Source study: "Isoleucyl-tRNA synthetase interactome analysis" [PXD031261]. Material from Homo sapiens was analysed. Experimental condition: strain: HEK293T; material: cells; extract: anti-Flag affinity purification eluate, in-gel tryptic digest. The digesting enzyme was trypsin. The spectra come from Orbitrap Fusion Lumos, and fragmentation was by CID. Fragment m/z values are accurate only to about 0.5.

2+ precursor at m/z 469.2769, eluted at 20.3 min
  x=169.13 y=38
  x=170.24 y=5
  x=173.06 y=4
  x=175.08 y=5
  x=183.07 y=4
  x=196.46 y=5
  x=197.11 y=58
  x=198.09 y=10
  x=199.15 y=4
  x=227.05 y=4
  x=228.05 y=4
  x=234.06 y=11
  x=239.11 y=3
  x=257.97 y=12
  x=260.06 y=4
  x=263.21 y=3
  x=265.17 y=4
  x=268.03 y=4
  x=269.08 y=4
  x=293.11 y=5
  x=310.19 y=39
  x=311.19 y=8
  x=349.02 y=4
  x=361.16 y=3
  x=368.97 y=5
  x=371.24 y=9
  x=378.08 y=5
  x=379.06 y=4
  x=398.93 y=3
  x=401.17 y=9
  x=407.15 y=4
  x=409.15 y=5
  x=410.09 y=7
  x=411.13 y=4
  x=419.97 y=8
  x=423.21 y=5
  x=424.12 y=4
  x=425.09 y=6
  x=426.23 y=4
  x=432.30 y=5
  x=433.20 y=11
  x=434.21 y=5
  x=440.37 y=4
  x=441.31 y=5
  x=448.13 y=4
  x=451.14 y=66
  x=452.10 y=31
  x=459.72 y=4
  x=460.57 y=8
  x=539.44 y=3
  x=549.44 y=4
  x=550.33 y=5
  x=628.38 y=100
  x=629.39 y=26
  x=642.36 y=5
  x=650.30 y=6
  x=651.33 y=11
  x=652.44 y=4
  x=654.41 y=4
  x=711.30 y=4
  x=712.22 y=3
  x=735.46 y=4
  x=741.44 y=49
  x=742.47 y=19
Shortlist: {"PVLPVAGER": 0.95}
Modified residues: none; Precursor mass error: -0.0 ppm; Bonds covered: 6 of 8; Residues the ladder does not order: P1-V2, G7-E8
Marked peaks: 175.08 [y1]; 361.16 [y3]; 432.30 [y4]; 628.38 [y6]; 741.44 [y7]; 371.24 [y7++]; 197.11 [b2]; 310.19 [b3]; 407.15 [b4]; 169.13 [a2]; 460.57 [prec-H2O++]; 629.39 [y6 13C]; 742.47 [y7 13C]